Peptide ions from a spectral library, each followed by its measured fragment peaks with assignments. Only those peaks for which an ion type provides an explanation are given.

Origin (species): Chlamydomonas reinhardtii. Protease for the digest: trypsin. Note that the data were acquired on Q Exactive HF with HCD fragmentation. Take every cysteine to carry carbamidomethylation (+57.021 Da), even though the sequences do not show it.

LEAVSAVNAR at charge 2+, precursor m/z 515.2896
102.055 9 = immonium E
143.118 18 = int AV-28
158.092 5 = y1-17
171.113 9 = int AV
175.119 24 = y1
201.086 6 = int EA
215.139 76 = a2
225.123 6 = b2-18
243.134 99 = b2
246.155 5 = y2
258.145 6 = int AVS
314.171 48 = b3
343.171 7 = y3-17
360.200 7 = y3
459.271 13 = y4
530.305 19 = y5
617.336 100 = y6
716.404 32 = y7
787.443 81 = y8
916.484 14 = y9
Conf.: almost certain, 99%

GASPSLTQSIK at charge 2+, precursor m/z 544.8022
101.071 40 = a2
129.066 78 = b2
129.102 43 = y1-18
147.113 63 = y1
216.099 34 = b3
260.198 32 = y2
437.257 100 = y8^2
471.768 34 = y9-18^2
576.335 57 = y5
689.421 46 = y6
776.454 97 = y7
873.505 65 = y8
Conf.: almost certain, 99%

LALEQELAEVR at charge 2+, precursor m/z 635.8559
101.071 29 = immonium Q
157.134 56 = a2
175.119 72 = y1
185.129 100 = b2
274.187 50 = y2
298.214 20 = b3
474.267 31 = y4
587.349 41 = y5
716.395 40 = y6
827.427 21 = y7-17
844.452 66 = y7
973.499 52 = y8
1086.578 28 = y9
Conf.: almost certain, 99%

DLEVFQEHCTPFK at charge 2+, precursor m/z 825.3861
102.056 10 = immonium E
120.081 15 = immonium F
129.102 14 = y1-18
130.086 9 = y1-17
147.113 22 = y1
201.124 100 = a2
229.118 97 = b2
294.181 8 = y2
358.160 81 = b3
391.233 28 = y3
457.231 17 = b4
492.282 12 = y4
597.271 12 = y9^2
652.315 12 = y5
789.376 16 = y6
918.413 10 = y7
1046.464 7 = y8
1193.545 28 = y9
1292.598 11 = y10
Conf.: almost certain, 99%

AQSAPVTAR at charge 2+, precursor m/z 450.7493
101.072 5 = immonium Q
158.092 7 = y1-17
172.108 8 = a2
175.119 43 = y1
183.077 47 = b2-17
200.103 49 = b2
269.124 20 = b3-18
272.166 18 = y5^2
287.135 9 = b3
298.178 5 = int PVT
330.179 6 = y3-17
347.204 8 = y3
406.226 6 = y8-18^2
526.300 8 = y5-17
543.325 73 = y5
614.361 19 = y6
683.385 6 = y7-18
701.394 100 = y7
812.423 11 = y8-17
Conf.: almost certain, 99%

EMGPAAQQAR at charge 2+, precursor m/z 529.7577
102.055 11 = a1
127.087 35 = int GP-28
141.102 21 = int PA-28
155.082 39 = int GP
158.092 10 = y1-17
169.097 20 = int PA
175.119 58 = y1
226.119 27 = int GPA
233.095 51 = a2
243.080 27 = b2-18
246.156 21 = y2
297.154 11 = int GPAA
371.204 53 = y7^2
374.214 29 = y3
397.153 16 = b4-18
399.713 14 = y8^2
468.188 12 = b5-18
502.273 62 = y4
573.310 100 = y5
644.347 66 = y6
741.399 36 = y7
798.421 81 = y8
Conf.: almost certain, 99%